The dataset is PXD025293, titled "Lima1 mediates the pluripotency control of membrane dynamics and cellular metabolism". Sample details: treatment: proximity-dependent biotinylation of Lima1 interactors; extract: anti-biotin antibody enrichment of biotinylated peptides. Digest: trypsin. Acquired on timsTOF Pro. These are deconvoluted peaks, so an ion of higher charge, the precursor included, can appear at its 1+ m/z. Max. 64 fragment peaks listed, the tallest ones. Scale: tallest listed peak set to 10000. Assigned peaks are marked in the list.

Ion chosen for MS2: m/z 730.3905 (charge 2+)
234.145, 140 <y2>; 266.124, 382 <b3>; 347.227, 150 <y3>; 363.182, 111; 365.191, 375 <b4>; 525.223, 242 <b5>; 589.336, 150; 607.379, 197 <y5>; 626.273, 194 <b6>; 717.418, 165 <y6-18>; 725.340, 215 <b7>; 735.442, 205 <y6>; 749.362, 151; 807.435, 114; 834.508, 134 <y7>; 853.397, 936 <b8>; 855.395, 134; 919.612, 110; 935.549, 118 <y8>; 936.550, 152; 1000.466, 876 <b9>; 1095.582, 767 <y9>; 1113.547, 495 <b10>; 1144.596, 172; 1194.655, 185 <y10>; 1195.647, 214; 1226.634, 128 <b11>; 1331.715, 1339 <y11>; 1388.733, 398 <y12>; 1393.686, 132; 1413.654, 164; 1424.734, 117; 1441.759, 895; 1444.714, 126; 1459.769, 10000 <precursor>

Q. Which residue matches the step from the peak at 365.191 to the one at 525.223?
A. Delta = 160.032; match: cysteine (C) with carbamidomethylation (residue mass 160.031).

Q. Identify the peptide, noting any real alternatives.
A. AGHVC[+57.0215]TVQFLISK
Probability: 0.99

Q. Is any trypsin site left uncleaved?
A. Missed cleavages: none.